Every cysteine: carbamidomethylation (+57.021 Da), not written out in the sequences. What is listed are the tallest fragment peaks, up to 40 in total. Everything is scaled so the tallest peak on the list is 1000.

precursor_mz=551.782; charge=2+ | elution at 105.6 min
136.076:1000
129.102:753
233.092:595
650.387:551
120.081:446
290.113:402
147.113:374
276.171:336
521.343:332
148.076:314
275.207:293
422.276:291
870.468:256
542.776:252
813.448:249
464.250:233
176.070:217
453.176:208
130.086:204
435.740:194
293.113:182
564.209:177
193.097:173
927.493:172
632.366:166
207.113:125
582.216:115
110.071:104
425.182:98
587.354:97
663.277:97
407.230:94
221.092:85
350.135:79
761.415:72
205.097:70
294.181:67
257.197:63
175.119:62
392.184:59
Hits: {"(fo)-FGGYEVFKK": "90%"}
Modifications: formylation on the N-terminus; Elemental formula: C54H75N11O14; Intensity explained: 93%; Bonds covered: 8 of 8; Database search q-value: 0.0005; Precursor neutral mass: 1101.549 Da; Order not fixed by the main ion series: none
What each peak is: 120.081 F immonium; 129.102 y1-H2O; 130.086 y1-NH3; 136.076 Y immonium; 147.113 y1; 148.076 a1; 176.070 b1; 193.097 int(GY-CO); 205.097 a2; 221.092 int(GY); 233.092 b2; 257.197 y2-H2O; 275.207 y2; 276.171 int(FK); 290.113 b3; 293.113 int(YE); 350.135 int(GYE); 392.184 int(YEV); 407.230 y6^2; 422.276 y3; 425.182 a4; 435.740 y7^2; 453.176 b4; 464.250 y8^2; 521.343 y4; 542.776 parent-H2O^2; 564.209 b5-H2O; 582.216 b5; 650.387 y5; 663.277 b6-H2O; 813.448 y6; 870.468 y7; 927.493 y8

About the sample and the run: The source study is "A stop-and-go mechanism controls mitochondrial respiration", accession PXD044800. The biological source of the sample is Saccharomyces cerevisiae. Digestion: trypsin. Instrument: Orbitrap Exploris 480.